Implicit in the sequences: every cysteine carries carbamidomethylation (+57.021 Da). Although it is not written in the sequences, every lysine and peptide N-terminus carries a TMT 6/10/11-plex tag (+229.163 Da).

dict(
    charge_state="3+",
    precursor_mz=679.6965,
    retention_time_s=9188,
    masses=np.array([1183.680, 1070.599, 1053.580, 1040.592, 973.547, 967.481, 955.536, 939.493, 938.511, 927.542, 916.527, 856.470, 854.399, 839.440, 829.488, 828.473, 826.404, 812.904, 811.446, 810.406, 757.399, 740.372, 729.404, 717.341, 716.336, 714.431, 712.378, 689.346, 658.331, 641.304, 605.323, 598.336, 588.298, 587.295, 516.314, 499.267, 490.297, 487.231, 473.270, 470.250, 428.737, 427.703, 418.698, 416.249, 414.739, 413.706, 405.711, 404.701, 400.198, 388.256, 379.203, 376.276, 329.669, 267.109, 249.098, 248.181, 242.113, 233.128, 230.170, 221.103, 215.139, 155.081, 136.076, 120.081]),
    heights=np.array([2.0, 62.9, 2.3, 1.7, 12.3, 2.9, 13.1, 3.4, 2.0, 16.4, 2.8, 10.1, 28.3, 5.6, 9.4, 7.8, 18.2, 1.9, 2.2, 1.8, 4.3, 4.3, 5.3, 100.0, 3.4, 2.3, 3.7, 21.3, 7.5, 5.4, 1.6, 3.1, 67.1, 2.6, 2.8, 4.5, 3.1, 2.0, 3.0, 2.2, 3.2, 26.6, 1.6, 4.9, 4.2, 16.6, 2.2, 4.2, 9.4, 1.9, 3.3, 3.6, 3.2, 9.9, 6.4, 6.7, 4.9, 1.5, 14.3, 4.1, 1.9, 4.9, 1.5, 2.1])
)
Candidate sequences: {"WGDEHIPGSPYRVVVP": "high, 99%"}
Theoretical neutral mass: 2036.0683 Da; Precursor mass error: -0.3 ppm; Intensity explained: 73%; Cleavages seen: 11 of 15; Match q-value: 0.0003; Measured neutral mass: 2036.068 Da; Order taken from the database: P10-R12, V15-P16
Identified fragments:
imm(Y): 136.076
PG internal: 155.081
y2: 215.139
tag ion: 230.170
PGS internal: 242.113
EH-H2O internal: 249.098
EH internal: 267.109
a1: 388.256
b1: 416.249
b5-H2O²⁺: 418.698
b5²⁺: 427.703
b2: 473.270
b3: 588.298
PGSPYR internal: 658.331
a4: 689.346
PYRVVV internal: 714.431
b4: 717.341
b12²⁺: 812.904
a5: 826.404
y7: 829.488
b5: 854.399
y8: 916.527
a6: 939.493
y9-H2O: 955.536
b6: 967.481
y9: 973.547
y10-NH3: 1053.580
y10: 1070.599
y11: 1183.680

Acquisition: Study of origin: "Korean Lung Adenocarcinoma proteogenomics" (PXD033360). The sample analysed here came from Homo sapiens. Experimental condition: material: lung tissue; clinical group: never-smoker lung adenocarcinoma without EGFR or ALK alteration; extract: tryptic peptides, high-pH reversed-phase fraction, global proteome; fraction: 18. Proteolysis: trypsin. The mass spectrometer used was Q Exactive, with HCD as the fragmentation method.